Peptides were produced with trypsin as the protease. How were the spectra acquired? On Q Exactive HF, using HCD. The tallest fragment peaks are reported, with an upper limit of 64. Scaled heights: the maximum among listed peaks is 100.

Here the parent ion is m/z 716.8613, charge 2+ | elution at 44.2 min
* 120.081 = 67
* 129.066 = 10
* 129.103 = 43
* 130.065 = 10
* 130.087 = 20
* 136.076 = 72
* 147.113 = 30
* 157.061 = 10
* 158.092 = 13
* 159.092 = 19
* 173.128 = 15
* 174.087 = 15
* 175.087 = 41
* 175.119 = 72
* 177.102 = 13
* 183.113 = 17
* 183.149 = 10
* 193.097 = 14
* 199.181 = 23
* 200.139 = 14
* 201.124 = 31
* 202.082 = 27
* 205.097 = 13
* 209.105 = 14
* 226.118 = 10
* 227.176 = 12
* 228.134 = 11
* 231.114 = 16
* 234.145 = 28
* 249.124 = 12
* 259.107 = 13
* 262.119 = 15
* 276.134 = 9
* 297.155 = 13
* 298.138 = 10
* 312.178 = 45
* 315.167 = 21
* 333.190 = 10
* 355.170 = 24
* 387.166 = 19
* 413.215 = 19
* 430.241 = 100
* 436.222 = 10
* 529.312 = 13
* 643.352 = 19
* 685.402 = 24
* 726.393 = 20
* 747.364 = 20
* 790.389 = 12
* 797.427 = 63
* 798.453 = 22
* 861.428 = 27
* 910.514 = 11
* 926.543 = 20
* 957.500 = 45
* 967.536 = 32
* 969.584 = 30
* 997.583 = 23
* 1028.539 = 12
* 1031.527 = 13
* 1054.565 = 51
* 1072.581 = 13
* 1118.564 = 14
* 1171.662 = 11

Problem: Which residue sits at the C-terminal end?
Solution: Arginine, R.

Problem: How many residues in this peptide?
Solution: 14 residues in total.

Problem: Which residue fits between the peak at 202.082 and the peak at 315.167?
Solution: Spacing 113.085 -> leucine or isoleucine (L/I), residue mass 113.084.

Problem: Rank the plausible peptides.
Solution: NSLSGIAM[+15.9949]NVPASR, firm

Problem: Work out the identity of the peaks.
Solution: 175.119 -> y1, 333.190 -> y3, 430.241 -> y4, 529.312 -> y5, 861.428 -> y8, 1031.527 -> y10, 1118.564 -> y11, 202.082 -> b2, 315.167 -> b3, 158.092 -> y1-NH3, 413.215 -> y4-NH3, 726.393 -> y7-CH4SO, 797.427 -> y8-CH4SO, 910.514 -> y9-CH4SO, 967.536 -> y10-CH4SO, 1054.565 -> y11-CH4SO, 297.155 -> b3-H2O, 298.138 -> b3-NH3, 174.087 -> a2

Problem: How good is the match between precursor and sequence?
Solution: The calculated m/z equals 716.8643; accordingly, the error equals -4.2 ppm.

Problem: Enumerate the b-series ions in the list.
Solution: b2 and b3.

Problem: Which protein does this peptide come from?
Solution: Ubinuclein-2 (UBN2, Q6ZU65), residues 1161 to 1174.